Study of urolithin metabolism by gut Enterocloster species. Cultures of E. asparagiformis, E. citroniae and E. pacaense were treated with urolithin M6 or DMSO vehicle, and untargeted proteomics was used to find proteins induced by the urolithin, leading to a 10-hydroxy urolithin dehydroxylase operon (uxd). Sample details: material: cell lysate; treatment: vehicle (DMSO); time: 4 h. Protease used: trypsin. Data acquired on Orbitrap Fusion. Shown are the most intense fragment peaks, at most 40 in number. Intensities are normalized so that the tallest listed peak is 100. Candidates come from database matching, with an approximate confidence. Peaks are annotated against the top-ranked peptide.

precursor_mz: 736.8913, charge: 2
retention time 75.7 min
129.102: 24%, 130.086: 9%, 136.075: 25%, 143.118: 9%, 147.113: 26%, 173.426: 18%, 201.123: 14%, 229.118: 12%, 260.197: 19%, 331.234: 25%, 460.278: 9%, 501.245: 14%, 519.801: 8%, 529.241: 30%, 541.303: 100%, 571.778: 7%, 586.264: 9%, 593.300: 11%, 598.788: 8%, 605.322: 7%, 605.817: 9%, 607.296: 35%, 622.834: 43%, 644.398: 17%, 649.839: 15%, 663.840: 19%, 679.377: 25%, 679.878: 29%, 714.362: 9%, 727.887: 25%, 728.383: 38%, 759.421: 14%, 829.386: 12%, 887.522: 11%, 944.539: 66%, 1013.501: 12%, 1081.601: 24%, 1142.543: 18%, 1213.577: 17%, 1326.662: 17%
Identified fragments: {"147.113": "y1", "260.197": "y2", "331.234": "y3", "460.278": "y4", "644.398": "y6", "759.421": "y7", "887.522": "y8", "944.539": "y9", "1081.601": "y10", "541.303": "y10^2", "622.834": "y11^2", "679.377": "y12^2", "229.118": "b2", "529.241": "b4", "586.264": "b5", "714.362": "b6", "829.386": "b7", "1013.501": "b9", "1142.543": "b10", "571.778": "b10^2", "1213.577": "b11", "607.296": "b11^2", "1326.662": "b12", "663.840": "b12^2", "129.102": "y1-H2O", "130.086": "y1-NH3", "598.788": "b11-NH3^2", "201.123": "a2", "501.245": "a4", "727.887": "p-H2O^2", "728.383": "p-NH3^2", "136.075": "immonium Y", "679.878": "y12^2 isotope"}
Likeliest peptide: DLYHGKDALEALK, probability 50%; DLYHGKDAIEALK, probability 50%